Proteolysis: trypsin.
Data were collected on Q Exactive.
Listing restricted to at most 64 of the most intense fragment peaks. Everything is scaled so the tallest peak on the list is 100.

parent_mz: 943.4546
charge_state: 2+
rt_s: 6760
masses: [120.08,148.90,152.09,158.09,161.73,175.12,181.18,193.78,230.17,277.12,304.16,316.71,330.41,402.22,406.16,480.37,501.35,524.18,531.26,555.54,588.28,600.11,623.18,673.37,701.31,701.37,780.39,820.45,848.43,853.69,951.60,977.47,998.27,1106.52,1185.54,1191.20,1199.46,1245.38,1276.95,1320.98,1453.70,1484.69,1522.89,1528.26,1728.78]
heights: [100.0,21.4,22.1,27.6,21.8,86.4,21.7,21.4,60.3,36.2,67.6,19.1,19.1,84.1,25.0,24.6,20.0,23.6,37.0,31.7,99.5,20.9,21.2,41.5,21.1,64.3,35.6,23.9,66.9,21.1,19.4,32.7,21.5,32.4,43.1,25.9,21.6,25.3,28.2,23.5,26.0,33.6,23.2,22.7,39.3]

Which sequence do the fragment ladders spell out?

The precursor's neutral mass is 1884.895 Da, given m/z 943.4546 and charge 2+.

y series, read from the C-terminus, beginning at water plus a proton (19.018):
y1 175.12: +156.10 = R
y2 304.16: +129.04 = E
y? 780.39: +476.23 = residues not identified by this step
y? 1185.54: +405.15 = residues not identified by this step
y? 1484.69: +299.15 = a gap, perhaps L/I + W
How far from the last y ion to MH+? 401.21 = a gap, perhaps D + G, after taking off the terminal +229.16

b series, N-terminal end first, starting from the mass of a proton (1.007):
b2 402.22: +401.21 = a gap, perhaps D + G, after taking off the terminal +229.16
b3 531.26: +129.04 = E
b4 588.28: +57.02 = G
b5 701.37: +113.09 = L/I
b6 848.43: +147.06 = F
b7 977.47: +129.04 = E
b8 1106.52: +129.05 = E
b? 1453.70: +347.18 = residues not identified by this step
Gap between the last b ion and the whole peptide (MH+, less water): 414.19 = residues not identified by this step

Joining the ladders at b 1453.70 and y 304.16: 129.05 = E

Putting the steps together: {401.21}EGLFEE{347.18}EER. This is not a full sequence. Mass does not tell L from I, so L stands for either.

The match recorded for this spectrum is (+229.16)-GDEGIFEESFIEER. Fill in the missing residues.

(+229.16)-GD weighs 401.211, for the gap of 401.21.
SFI weighs 347.185, for the gap of 347.18.
The peptide's calculated mass is 1884.894 Da.

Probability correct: 99%
Annotation: 120.08 = imm. F | 588.28 = b4 | 175.12 = y1 | 402.22 = b2 | 304.16 = y2 | 848.43 = b6 | 701.37 = b5 | 230.17 = whole tag | 1185.54 = y9 | 673.37 = a5 | 531.26 = b3 | 277.12 = int FE | 780.39 = y6 | 1484.69 = y12 | 977.47 = b7 | 1106.52 = b8 | 158.09 = y1-NH3 | 1453.70 = b11 | 406.16 = int FEE